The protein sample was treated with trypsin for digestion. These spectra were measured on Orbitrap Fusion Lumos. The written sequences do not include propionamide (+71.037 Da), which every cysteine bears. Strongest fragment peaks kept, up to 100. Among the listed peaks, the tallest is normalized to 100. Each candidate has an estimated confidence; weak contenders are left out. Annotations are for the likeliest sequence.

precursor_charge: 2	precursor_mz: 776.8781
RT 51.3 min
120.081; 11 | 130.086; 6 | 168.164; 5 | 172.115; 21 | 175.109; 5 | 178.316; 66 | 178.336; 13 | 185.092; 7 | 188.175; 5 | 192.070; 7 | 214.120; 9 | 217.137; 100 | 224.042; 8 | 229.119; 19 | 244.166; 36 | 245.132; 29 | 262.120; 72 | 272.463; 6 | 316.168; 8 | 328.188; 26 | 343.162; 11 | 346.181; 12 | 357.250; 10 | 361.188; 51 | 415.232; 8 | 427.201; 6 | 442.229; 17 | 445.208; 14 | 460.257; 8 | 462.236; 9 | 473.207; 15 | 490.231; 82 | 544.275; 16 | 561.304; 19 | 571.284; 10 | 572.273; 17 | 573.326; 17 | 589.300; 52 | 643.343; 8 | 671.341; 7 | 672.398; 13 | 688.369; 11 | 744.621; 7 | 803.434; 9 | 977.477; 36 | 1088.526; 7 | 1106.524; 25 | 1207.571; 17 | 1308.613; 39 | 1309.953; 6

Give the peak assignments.
y2+: 244.166
y3+: 357.250
y5+: 573.326
y6+: 672.398
y7+: 803.434
y8+: 977.477
y9+: 1106.524
y10+: 1207.571
y11+: 1308.613
b2+: 245.132
b3+: 346.181
y1-NH3+: 130.086
y6-NH3++: 328.188
a2+: 217.137

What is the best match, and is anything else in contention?
MITTECMVTDLPK
Confidence in the match: almost certain
Alternative assignments: none